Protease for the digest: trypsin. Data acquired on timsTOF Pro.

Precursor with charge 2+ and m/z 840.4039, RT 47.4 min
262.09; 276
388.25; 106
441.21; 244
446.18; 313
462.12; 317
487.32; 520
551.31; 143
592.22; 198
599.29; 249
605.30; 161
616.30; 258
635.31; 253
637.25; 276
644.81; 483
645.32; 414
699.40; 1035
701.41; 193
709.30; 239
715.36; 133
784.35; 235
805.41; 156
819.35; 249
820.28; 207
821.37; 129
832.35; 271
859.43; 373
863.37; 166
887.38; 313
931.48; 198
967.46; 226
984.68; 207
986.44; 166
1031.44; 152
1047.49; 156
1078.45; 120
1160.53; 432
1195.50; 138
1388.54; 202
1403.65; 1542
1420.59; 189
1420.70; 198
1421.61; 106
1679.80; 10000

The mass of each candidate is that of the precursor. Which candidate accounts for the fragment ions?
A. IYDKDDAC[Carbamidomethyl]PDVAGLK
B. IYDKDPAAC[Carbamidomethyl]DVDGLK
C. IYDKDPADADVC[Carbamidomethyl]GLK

Option A: IYDKDDAC[Carbamidomethyl]PDVAGLK. Matched b and y ions per candidate: 11 for A, 5 for B and 5 for C.

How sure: 99%
Annotation:
1403.65	y13
699.40	y7
487.32	y5
644.81	y12++
1160.53	y11
859.43	y8
635.31	b5
1420.59	b13
821.37	b7
1078.45	b9
388.25	y4